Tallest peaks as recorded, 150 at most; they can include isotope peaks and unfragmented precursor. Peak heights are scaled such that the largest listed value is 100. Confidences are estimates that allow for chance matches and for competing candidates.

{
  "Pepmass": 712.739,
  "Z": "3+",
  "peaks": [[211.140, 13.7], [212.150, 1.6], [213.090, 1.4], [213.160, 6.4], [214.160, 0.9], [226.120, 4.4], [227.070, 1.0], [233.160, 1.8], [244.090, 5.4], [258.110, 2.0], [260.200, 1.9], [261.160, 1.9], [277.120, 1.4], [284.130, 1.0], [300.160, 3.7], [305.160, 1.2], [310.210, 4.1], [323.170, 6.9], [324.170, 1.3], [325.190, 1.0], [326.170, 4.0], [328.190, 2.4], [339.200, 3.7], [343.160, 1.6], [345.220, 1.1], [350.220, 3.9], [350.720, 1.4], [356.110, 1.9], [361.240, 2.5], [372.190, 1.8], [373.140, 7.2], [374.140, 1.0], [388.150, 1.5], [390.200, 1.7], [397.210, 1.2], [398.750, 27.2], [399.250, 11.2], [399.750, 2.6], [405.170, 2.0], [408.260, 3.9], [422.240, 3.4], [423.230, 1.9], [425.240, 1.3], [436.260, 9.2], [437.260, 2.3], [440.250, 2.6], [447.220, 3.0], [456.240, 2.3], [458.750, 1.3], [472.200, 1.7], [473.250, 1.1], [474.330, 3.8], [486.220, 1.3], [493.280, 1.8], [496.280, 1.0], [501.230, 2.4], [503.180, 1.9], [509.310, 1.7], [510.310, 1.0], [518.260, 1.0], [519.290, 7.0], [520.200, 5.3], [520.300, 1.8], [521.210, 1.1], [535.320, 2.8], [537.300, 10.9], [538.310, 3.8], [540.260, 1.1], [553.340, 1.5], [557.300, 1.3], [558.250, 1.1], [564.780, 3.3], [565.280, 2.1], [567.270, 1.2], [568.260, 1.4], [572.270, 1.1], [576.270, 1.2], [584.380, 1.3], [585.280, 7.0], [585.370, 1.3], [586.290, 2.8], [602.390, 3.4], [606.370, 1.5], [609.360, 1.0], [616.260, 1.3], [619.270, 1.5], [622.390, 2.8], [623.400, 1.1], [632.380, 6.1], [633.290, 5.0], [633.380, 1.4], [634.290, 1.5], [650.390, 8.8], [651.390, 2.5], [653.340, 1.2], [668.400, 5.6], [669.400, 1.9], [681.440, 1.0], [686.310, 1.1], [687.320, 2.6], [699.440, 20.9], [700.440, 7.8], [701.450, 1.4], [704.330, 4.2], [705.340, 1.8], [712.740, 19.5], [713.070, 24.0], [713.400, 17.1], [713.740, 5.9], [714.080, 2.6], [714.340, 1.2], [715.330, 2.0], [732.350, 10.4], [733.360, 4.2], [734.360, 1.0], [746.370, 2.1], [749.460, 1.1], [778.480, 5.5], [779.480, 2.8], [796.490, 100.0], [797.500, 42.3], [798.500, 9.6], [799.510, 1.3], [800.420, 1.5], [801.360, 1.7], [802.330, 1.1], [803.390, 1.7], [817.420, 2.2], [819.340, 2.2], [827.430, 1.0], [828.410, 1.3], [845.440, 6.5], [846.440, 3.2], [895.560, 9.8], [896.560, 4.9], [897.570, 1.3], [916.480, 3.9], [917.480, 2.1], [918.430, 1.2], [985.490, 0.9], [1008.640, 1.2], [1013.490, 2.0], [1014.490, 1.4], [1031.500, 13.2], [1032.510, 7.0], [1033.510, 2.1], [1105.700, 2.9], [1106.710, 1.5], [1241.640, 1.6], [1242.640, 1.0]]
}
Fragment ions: 213.16 (b2), 226.12 (int PQ), 258.11 (int QE), 260.20 (y2), 261.16 (int FL), 277.12 (int EF), 310.21 (int PLV), 323.17 (int PPQ), 324.17 (int PPQ 13C), 326.17 (int DPL), 328.19 (b3), 339.20 (int PQL), 343.16 (int VDQ), 350.22 (y6^2), 350.72 (y6^2 13C), 361.24 (y3), 372.19 (int EFL-H2O), 390.20 (int EFL), 397.21 (int LADP), 398.75 (y7^2), 399.25 (y7^2 13C), 399.75 (y7^2 13C2), 422.24 (int VPPQ), 425.24 (int DPLV), 440.25 (int PQLT), 447.22 (int FLAD), 456.24 (b4), 472.20 (int VDQE), 474.33 (y4), 518.26 (int QEFL), 520.20 (int DQEF), 537.30 (int PPQLT), 567.27 (b5-H2O), 568.26 (b5-NH3), 584.38 (y5-H2O), 585.28 (b5), 585.37 (y5-NH3), 602.39 (y5), 632.38 (int PLVPPQ), 633.38 (int PLVPPQ 13C), 650.39 (int PPQLTI), 651.39 (int PPQLTI 13C), 681.44 (y6-H2O), 699.44 (y6), 700.44 (y6 13C), 712.74 (precursor^3), 713.07 (precursor^3 13C), 713.40 (precursor^3 13C2), 713.74 (precursor^3 13C3), 714.34 (b6-H2O), 715.33 (b6-NH3), 732.35 (b6), 733.36 (b6 13C), 734.36 (b6 13C2), 778.48 (y7-H2O), 779.48 (y7-H2O 13C), 796.49 (y7), 797.50 (y7 13C), 798.50 (y7 13C2), 799.51 (y7 13C3), 827.43 (b7-H2O), 828.41 (b7-NH3), 845.44 (b7), 846.44 (b7 13C), 895.56 (y8), 896.56 (y8 13C), 897.57 (y8 13C2), 916.48 (b8), 917.48 (b8 13C), 1008.64 (y9), 1013.49 (b9-H2O), 1014.49 (b9-H2O 13C), 1031.50 (b9), 1032.51 (b9 13C), 1033.51 (b9 13C2), 1105.70 (y10), 1106.71 (y10 13C), 1241.64 (b11), 1242.64 (b11 13C)
Rank 1: LVDQEFLADPLVPPQLTIK - very high, 99%
Molecular formula: C100H162N22O29
Theoretical neutral mass: 2135.1878 Da
Explained intensity: 76%
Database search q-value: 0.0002
Source protein: NADH-ubiquinone oxidoreductase 75 kDa subunit, mitochondrial (Ndufs1, Q66HF1)
Protein positions: 674-692
Organism: Rattus norvegicus
Observed mass: 2135.195 Da
Order taken from the database: L1-V2, I18-K19

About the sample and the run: Sample source (organism): Rattus norvegicus. Primary rat hepatocyte proteins digested and analysed by LC-MS/MS on a Q Exactive HF-X to identify 3-OH-NBP-modified Cys, Lys and Ser sites. Digestion protease: trypsin. The data come from Q Exactive HF-X.